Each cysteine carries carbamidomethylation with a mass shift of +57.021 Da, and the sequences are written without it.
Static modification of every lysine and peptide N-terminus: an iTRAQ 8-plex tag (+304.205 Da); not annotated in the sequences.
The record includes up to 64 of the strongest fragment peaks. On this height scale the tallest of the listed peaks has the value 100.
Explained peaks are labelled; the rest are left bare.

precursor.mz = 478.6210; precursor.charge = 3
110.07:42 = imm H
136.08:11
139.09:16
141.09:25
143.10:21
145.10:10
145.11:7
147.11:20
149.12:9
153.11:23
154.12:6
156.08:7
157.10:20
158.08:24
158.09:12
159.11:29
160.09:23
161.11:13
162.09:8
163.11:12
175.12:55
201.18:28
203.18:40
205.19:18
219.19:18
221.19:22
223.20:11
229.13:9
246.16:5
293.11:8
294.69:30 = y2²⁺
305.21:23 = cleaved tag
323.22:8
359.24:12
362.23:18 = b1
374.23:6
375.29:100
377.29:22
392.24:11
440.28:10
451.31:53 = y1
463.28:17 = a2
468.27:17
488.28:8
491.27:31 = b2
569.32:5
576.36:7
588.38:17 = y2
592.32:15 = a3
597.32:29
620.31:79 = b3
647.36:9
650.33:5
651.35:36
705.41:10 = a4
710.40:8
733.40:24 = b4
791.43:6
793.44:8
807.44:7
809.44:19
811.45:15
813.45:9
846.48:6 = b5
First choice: GEEIIHK - confident
Modifications: only the fixed ones | Calculated monoisotopic mass: 1432.8499 Da | Error: -6.1 ppm | Bonds covered: 6 of 6 | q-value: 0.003

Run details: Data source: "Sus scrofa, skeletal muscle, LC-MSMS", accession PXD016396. Sample species: Sus scrofa domesticus. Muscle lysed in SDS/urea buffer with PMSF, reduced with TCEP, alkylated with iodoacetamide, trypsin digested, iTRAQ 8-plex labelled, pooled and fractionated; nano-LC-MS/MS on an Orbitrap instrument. Sample details: run type: fraction series; strain: Duroc x Landrace x Large White crossbred; material: longissimus dorsi skeletal muscle; multiplexed diets: control (1.31% lysine), lysine deficiency (0.83% lysine), lysine rescue, pooled reference; fraction: 10. enzyme=trypsin. Acquisition: HCD on Orbitrap Fusion.